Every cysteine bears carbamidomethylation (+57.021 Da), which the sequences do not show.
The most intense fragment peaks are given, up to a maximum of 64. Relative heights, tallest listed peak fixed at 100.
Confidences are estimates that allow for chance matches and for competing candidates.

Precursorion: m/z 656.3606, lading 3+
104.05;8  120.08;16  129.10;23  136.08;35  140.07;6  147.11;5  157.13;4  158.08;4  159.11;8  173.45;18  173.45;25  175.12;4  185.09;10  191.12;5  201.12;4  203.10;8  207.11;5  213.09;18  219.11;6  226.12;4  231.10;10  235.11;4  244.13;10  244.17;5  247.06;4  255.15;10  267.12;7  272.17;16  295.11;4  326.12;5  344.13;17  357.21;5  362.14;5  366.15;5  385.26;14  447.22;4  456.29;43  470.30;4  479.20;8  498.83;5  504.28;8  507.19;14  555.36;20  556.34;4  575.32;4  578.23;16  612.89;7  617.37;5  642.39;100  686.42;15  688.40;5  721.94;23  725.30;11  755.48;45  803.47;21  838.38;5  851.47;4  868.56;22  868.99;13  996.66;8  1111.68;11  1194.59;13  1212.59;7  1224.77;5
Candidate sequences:
#1 ETMYAFLDKLISVALPR | 99%
Precursor mass error: +0.1 ppm; Matched intensity: 81%; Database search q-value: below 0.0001; Taxon: Sulfurospirillum multivorans
Assigned peaks: 104.05 [imm(M)]; 120.08 [imm(F)]; 136.08 [imm(Y)]; 175.12 [y1]; 191.12 [int(AF-CO)]; 201.12 [int(IS)]; 203.10 [a2]; 207.11 [int(YA-CO)]; 213.09 [b2-H2O]; 219.11 [int(AF)]; 231.10 [b2]; 235.11 [int(YA)]; 244.13 [int(DK)]; 255.15 [y2-NH3]; 267.12 [int(MY-CO)]; 272.17 [y2]; 295.11 [int(MY)]; 344.13 [b3-H2O]; 357.21 [int(LDK)]; 362.14 [b3]; 366.15 [int(MYA)]; 385.26 [y3]; 447.22 [int(AFLD)]; 456.29 [y4]; 470.30 [int(LDKL)]; 498.83 [y9++]; 504.28 [int(FLDK)]; 507.19 [b4-H2O]; 555.36 [y5]; 556.34 [y10++]; 578.23 [b5-H2O]; 612.89 [y11++]; 642.39 [y6]; 686.42 [y12++]; 721.94 [y13++]; 725.30 [b6-H2O]; 755.48 [y7]; 803.47 [y14++]; 838.38 [b7-H2O]; 868.56 [y8]; 868.99 [y15++]; 996.66 [y9]; 1111.68 [y10]; 1194.59 [b10-H2O]; 1212.59 [b10]; 1224.77 [y11]

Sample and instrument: The study's record names Sulfurospirillum multivorans and Sulfurospirillum cavolei NBRC 109482. Experimental condition: material: cells; extract: crude extract, short SDS gel cleanup. Proteins were proteolysed with trypsin. Instrument = Orbitrap Fusion; fragmentation = HCD.